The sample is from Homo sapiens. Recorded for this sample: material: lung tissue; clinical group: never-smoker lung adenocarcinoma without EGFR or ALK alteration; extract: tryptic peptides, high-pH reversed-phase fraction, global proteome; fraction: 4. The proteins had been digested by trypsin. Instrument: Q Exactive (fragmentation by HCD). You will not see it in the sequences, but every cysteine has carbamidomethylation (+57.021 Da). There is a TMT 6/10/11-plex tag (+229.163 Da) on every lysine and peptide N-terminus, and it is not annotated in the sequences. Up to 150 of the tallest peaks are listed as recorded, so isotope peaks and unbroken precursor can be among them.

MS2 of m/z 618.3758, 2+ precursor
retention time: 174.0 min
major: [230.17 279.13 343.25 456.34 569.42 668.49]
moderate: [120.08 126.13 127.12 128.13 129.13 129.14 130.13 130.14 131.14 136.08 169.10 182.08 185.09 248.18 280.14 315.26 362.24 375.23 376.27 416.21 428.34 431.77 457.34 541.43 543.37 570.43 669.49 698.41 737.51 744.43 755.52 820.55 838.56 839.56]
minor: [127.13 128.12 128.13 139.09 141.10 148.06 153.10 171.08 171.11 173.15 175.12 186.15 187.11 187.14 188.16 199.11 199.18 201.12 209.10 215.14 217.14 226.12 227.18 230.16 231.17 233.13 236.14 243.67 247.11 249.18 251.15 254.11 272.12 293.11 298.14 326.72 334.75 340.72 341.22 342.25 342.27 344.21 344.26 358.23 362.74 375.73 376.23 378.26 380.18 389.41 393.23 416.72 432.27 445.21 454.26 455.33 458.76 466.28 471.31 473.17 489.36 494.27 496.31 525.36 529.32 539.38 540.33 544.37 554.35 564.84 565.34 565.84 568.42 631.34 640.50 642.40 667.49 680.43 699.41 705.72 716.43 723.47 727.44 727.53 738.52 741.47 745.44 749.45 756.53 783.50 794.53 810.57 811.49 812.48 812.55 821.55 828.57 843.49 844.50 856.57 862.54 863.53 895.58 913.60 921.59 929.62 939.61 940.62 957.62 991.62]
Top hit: LLIVSTTPY
Chance of being right: 0.99
Other candidates: n/a
Monoisotopic mass: 1234.7376 Da
Mass error: -0.4 ppm
Share of listed intensity explained: 72%
Bond coverage: 8 of 8
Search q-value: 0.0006
Organism: Homo sapiens
Specificity: one end was not made by the enzyme
Fragment ions:
y1	182.08
y2	279.13
y3	380.18
b1	343.25
b2	456.34
b3	569.42
b4	668.49
b5	755.52
b6	856.57
b7	957.62
b5-H2O	737.51
b6-H2O	838.56
b7-H2O	939.61
a1	315.26
a2	428.34
a3	541.43
a4	640.50
a5	727.53
a6	828.57
a7	929.62
VS-H2O internal	169.10
TP-CO internal	171.11
VS internal	187.11
TP internal	199.11
LI-CO internal	199.18
LI internal	227.18
immonium Y	136.08
cleaved tag	230.17
tag reporter	126.13
tag reporter	127.12
tag reporter	127.13
tag reporter	128.12
tag reporter	128.13
tag reporter	128.13
tag reporter	129.13
tag reporter	129.14
tag reporter	130.13
tag reporter	130.14
tag reporter	131.14
cleaved tag iso1	231.17
y2 iso1	280.14
b1 iso1	344.26
b2 iso1	457.34
b3 iso1	570.43
b4 iso1	669.49
b5-H2O iso1	738.52
b5 iso1	756.53
b6-H2O iso1	839.56
b7-H2O iso1	940.62